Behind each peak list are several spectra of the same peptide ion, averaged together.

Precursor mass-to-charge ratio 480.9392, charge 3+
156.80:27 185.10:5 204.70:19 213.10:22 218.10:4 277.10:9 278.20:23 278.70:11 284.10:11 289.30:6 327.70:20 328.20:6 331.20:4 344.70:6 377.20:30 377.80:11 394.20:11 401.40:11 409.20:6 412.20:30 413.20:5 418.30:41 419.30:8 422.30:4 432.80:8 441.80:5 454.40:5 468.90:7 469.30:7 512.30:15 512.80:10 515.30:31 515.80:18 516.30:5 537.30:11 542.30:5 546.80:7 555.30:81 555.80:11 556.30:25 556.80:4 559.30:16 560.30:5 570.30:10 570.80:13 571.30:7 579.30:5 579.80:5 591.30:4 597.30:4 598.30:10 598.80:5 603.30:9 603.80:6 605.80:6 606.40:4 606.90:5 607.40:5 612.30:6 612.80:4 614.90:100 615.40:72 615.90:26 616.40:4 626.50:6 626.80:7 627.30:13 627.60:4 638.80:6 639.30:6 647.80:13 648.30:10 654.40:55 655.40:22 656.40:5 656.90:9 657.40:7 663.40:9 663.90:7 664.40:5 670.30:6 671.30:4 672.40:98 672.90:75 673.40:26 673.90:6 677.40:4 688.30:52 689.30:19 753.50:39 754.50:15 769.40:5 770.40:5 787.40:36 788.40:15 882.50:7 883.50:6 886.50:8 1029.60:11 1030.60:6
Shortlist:
1) RAIAELVNGDARR: high, 90%
Modified residues: none
Formula: C59H105N23O19
Calculated mass: 1439.7957 Da
Order taken from the database: R1-A2, I3-A4, E5-L6, N8-A11
Ion assignments:
m/z 654.40: b6
m/z 688.30: y6
m/z 753.50: b7
m/z 787.40: y7
m/z 515.30: y9²⁺
m/z 377.20: b7²⁺
m/z 412.20: b4
m/z 655.40: b6 isotope
m/z 327.70: b6²⁺
m/z 689.30: y6 isotope
m/z 788.40: y7 isotope
m/z 754.50: b7 isotope
m/z 394.20: y7²⁺ or b4-H2O
m/z 1029.60: y9
m/z 555.80: b11²⁺
m/z 882.50: y8-H2O
m/z 1030.60: y9 isotope
m/z 344.70: y6²⁺
m/z 769.40: y7-H2O
m/z 413.20: b4 isotope
m/z 607.40: y11²⁺
m/z 331.20: y2

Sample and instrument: The sample was taken from Escherichia coli. Fragmentation method: CID. Low-resolution MS/MS; allow 0.5 m/z on fragment masses.